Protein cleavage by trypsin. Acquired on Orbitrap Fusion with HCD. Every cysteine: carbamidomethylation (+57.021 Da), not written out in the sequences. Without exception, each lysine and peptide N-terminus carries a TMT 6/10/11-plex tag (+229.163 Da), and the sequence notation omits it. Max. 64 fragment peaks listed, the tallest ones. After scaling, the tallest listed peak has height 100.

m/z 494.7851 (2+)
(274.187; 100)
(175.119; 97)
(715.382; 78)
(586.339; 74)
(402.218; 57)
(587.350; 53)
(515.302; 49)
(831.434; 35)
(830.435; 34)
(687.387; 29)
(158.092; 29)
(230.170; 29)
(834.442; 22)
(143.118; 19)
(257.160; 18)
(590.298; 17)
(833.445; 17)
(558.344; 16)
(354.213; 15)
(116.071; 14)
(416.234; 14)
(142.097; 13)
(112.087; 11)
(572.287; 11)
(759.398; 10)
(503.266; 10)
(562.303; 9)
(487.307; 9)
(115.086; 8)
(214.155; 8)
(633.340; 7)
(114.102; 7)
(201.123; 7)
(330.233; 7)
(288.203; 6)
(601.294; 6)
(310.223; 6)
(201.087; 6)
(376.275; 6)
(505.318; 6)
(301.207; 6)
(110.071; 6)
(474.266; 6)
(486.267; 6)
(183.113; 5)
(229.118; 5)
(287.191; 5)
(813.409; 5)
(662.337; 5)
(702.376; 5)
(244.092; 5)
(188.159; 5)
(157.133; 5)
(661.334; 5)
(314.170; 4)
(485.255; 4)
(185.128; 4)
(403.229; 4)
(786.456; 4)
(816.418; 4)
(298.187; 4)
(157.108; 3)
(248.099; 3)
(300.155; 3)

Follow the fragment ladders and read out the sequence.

The neutral mass is 987.556 Da for the 2+ precursor at m/z 494.7851.

y ladder (C-terminus first), start = water + proton (19.018):
y1 175.119: +156.101 = R
y2 274.187: +99.068 = V
y3 403.229: +129.042 = E
y4 474.266: +71.037 = A
y5 587.350: +113.084 = L/I
y6 702.376: +115.026 = D
Step from the final y ion to the whole peptide (MH+): 286.19 = G with the terminal +229.16

b series read N-terminus first; origin at a proton (1.007):
b1 287.191: +286.184 = G with the terminal +229.16
b2 402.218: +115.027 = D
b3 515.302: +113.084 = L/I
b4 586.339: +71.037 = A
b5 715.382: +129.043 = E
Beyond the last b ion, up to the whole peptide (MH+, less water): 255.17 = a gap (could be R + V, in either order)

The peptide assignment is GDLAEVR, for which the calculated mass is 987.555 Da. Note that the steps do not separate L from I.

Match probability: 0.99
Explained peaks:
112.087 → immonium R-17
157.108 → y(1)-18
157.133 → internal LA-28
158.092 → y(1)-17
175.119 → y(1)
185.128 → internal LA
201.087 → internal AE
201.123 → internal DL-28
229.118 → internal DL
230.170 → tag ion
257.160 → y(2)-17
274.187 → y(2)
287.191 → b(1)
300.155 → internal DLA
314.170 → internal LAE
402.218 → b(2)
403.229 → y(3)
474.266 → y(4)
486.267 → prec-17^2
487.307 → a(3)
515.302 → b(3)
558.344 → a(4)
586.339 → b(4)
587.350 → y(5)
687.387 → a(5)
702.376 → y(6)
715.382 → b(5)